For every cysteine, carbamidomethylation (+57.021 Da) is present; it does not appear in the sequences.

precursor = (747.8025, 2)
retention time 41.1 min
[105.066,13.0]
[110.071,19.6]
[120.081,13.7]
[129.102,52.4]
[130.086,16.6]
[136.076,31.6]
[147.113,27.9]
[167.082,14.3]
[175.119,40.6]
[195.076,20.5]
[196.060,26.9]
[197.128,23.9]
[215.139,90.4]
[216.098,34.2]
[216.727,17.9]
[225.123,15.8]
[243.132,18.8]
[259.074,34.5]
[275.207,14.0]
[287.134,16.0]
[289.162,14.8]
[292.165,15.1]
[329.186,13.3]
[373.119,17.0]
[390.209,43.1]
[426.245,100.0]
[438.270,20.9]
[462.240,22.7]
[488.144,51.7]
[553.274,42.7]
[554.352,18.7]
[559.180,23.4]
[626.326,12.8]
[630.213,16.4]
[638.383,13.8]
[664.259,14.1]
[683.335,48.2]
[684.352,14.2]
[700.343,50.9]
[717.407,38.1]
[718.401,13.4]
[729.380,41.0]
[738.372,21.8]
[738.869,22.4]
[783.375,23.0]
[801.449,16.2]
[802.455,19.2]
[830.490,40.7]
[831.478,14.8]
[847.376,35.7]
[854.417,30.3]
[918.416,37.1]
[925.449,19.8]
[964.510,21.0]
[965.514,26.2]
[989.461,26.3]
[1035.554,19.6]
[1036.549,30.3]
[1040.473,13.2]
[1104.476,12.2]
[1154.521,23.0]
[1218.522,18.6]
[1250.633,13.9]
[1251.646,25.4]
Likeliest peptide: EM(+15.99)NDAAM(+15.99)FYTNR [99%]
Error: -0.7 ppm
Share of listed intensity explained: 35%
Cleavages seen: 10 of 11
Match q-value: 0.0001
Organism: Mus musculus
Identified fragments: b4-H2O 488.144, y5 700.343, y3 390.209, y4 553.274, y1 175.119, y7 918.416, y6 847.376, b2-H2O 259.074, imm Y 136.076, y7-CH4SO 854.417, y8 989.461, b5-H2O 559.180, y10-CH4SO 1154.521, y6-CH4SO 783.375, y8-CH4SO 925.449, y10 1218.522, b3-H2O 373.119, y2 289.162, imm F 120.081, y9 1104.476
Likely also present: EISQAYYTVYKK/2 at m/z 746.89, with y1 147.113, b2 243.132, y2 275.207, y3 438.270, y6 801.449, y7 964.510, y8 1035.554

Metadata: The sample was obtained from Mus musculus. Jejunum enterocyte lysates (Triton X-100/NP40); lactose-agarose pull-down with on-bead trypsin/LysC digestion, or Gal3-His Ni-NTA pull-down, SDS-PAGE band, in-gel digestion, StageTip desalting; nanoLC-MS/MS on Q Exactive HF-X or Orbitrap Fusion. Sample details: strain: C57BL/6; material: jejunum enterocytes. Peptides were produced with trypsin as the protease. Fragmentation was carried out by HCD.